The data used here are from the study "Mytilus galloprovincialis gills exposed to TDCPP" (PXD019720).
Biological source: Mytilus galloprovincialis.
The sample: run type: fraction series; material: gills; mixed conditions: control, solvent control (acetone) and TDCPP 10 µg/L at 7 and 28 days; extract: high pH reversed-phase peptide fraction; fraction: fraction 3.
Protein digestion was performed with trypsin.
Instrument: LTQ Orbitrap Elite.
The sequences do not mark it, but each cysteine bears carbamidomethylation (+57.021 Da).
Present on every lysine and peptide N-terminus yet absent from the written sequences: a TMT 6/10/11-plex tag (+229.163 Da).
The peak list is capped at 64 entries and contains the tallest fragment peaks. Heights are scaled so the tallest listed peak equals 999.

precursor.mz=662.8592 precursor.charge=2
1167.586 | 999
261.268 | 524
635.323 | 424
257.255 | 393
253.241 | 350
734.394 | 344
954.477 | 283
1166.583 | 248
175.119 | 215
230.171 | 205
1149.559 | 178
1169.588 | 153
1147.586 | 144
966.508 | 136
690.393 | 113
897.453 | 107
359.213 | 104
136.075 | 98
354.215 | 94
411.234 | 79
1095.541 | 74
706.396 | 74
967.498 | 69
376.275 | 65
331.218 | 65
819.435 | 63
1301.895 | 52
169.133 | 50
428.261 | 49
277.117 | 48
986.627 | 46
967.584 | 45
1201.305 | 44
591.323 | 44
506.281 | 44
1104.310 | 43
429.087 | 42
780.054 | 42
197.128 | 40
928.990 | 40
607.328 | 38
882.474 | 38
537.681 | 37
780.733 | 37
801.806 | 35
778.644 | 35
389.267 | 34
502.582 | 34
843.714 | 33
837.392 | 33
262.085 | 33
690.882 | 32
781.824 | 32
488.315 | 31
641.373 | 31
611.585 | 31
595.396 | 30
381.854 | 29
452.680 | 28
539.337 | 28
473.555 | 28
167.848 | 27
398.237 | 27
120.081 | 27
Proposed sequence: EFEVYGPVR
ID confidence: near certain
Formula: C59[13C]4H94N13[15N]O17
Precursor mass error: +0.9 ppm
Bond coverage: 7 of 8
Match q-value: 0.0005
Precursor neutral mass: 1323.704 Da
Order taken from the database: P7-V8
Ions assigned: 120.081 imm. F, 136.075 imm. Y, 175.119 y1, 230.171 cleaved tag, 331.218 a1, 354.215 y3-17, 359.213 b1, 411.234 y4-17, 428.261 y4, 506.281 b2, 591.323 y5, 607.328 a3, 635.323 b3, 690.393 y6, 706.396 a4, 734.394 b4, 819.435 y7, 897.453 b5, 954.477 b6, 966.508 y8